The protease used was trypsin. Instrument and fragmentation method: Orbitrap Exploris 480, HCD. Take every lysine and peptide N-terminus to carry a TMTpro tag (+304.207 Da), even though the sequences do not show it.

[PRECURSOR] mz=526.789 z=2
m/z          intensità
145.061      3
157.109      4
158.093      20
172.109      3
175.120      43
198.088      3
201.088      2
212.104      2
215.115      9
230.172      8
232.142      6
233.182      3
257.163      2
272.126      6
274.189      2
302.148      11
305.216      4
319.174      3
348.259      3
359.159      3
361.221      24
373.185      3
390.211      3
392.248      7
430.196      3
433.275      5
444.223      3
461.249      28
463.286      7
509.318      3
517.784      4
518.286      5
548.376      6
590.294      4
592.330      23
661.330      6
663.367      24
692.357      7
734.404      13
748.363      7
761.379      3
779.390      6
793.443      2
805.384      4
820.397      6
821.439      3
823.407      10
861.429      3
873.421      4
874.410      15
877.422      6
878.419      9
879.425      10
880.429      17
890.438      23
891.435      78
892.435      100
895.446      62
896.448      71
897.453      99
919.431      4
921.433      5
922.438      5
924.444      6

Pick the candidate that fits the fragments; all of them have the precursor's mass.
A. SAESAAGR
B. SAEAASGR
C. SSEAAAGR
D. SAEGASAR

(B)
Tally of matched b and y ions: 9 for A, 13 for B, 5 for C and 7 for D.

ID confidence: 99%
Peak identities: 175.120 (y1+); 461.249 (y5+); 663.367 (b4+); 592.330 (b3+); 158.093 (y1-NH3+); 734.404 (b5+); 302.148 (y3-NH3+); 215.115 (y2-NH3+); 392.248 (b1+); 463.286 (b2+); 661.330 (y7+); 232.142 (y2+); 272.126 (AEA internal); 518.286 (p-H2O++ isotope); 590.294 (y6+); 517.784 (p-H2O++); 305.216 (whole tag); 157.109 (y1-H2O+); 390.211 (y4+); 359.159 (EAAS internal); 821.439 (b6+); 373.185 (y4-NH3+); 319.174 (y3+); 444.223 (y5-NH3+); 793.443 (a6+)